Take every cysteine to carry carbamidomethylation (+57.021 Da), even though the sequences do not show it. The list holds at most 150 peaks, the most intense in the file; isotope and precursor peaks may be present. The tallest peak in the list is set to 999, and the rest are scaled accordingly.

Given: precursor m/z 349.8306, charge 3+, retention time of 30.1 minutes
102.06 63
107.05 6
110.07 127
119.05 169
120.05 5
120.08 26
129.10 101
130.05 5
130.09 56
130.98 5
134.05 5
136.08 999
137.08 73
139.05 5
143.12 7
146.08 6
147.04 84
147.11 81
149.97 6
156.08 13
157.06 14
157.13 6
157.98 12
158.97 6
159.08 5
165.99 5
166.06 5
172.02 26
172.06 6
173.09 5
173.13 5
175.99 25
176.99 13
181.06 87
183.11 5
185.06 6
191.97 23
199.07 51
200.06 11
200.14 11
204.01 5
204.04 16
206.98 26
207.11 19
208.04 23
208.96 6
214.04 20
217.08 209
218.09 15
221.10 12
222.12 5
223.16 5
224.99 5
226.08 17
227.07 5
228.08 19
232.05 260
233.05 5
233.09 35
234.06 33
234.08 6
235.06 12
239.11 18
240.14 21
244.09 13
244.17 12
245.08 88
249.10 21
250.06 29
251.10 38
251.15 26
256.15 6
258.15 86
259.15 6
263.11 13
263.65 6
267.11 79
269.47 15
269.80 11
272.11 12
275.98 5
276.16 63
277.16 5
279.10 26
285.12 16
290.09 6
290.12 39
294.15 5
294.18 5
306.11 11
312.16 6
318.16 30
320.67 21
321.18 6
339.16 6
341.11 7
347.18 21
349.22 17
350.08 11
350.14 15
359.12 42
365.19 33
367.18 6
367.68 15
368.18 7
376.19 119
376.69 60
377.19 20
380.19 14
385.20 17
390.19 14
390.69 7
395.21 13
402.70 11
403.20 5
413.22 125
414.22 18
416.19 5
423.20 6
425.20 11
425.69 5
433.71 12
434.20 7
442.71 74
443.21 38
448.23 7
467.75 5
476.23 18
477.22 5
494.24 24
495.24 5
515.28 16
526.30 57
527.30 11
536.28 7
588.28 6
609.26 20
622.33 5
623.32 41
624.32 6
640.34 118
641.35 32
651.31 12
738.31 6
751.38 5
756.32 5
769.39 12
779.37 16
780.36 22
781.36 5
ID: YDENLHEK
How sure: 99%
PTMs: none
Calculated mass: 1046.4669 Da
Error: +2.9 ppm
Backbone bonds with an ion: 7 of 7
Protein match: Intermembrane lipid transfer protein VPS13D (VPS13D, Q5THJ4)
Protein positions: 3965-3972
Organism: Homo sapiens
Annotation:
147.11 → y(1)
276.16 → y(2)
413.22 → y(3)
207.11 → y(3)^2
526.30 → y(4)
263.65 → y(4)^2
640.34 → y(5)
320.67 → y(5)^2
769.39 → y(6)
385.20 → y(6)^2
442.71 → y(7)^2
279.10 → b(2)
129.10 → y(1)-18
130.09 → y(1)-17
258.15 → y(2)-18
395.21 → y(3)-18
622.33 → y(5)-18
623.32 → y(5)-17
312.16 → y(5)-17^2
751.38 → y(6)-18
376.19 → y(6)-18^2
433.71 → y(7)-18^2
434.20 → y(7)-17^2
251.10 → a(2)
217.08 → internal DE-28
223.16 → internal LH-28
226.08 → internal EN-18
227.07 → internal DE-18
239.11 → internal HE-28
244.09 → internal EN
245.08 → internal DE
249.10 → internal HE-18
251.15 → internal LH
267.11 → internal HE
341.11 → internal DEN-18
359.12 → internal DEN
365.19 → internal NLH
380.19 → internal LHE
494.24 → internal ENLH
102.06 → imm. E
110.07 → imm. H
136.08 → imm. Y
137.08 → imm. Y M+1
218.09 → internal DE-28 M+1
259.15 → y(2)-18 M+1
277.16 → y(2) M+1
321.18 → y(5)^2 M+1
376.69 → y(6)-18^2 M+1
377.19 → y(6)-18^2 M+2
414.22 → y(3) M+1
443.21 → y(7)^2 M+1
495.24 → internal ENLH M+1
527.30 → y(4) M+1
641.35 → y(5) M+1

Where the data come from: Derived from Homo sapiens. Sample details: material: colorectal tissue, microdissected cells (FFPE); clinical group: adenoma. Cleavage enzyme: trypsin. Fragmentation was done with HCD.